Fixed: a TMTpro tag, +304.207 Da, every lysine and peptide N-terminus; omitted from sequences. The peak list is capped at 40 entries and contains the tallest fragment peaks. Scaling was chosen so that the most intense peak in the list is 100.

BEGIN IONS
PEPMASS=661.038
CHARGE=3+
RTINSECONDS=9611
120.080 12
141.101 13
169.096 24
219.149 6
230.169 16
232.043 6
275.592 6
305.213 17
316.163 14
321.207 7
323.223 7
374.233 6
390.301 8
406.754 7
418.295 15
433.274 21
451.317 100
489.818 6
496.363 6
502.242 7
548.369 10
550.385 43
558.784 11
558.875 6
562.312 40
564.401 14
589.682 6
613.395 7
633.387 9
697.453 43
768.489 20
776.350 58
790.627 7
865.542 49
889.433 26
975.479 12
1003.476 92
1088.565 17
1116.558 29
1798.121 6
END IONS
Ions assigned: y1 +K 451.317; y2 +V 550.385; y3 +F 697.453; y4 +A 768.489; y5 +P 865.542; y5(2+) 433.274; y6(2+) +I 489.818; b1 +I 418.295; b3 +Y(ph)D 776.350; b4 +L 889.433; b5 +N 1003.476; b6 +I 1116.558; a1 390.301; a5 975.479; a6 1088.565; int(PA-CO) 141.101; int(PA) 169.096; int(PAF) 316.163; imm(F) 120.080; whole tag 305.213
Ranked matches:
* IY(ph)DLNIPAFVK [near certain, 99%]
Chemical formula: C79[13C]14H148N15[15N]4O25P
Theoretical neutral mass: 1980.0982 Da
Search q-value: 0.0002
Order not fixed by the main ion series: Y2-D3

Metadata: The sample: fraction: 7. Digestion of the proteins employed trypsin. Dissociation method: HCD.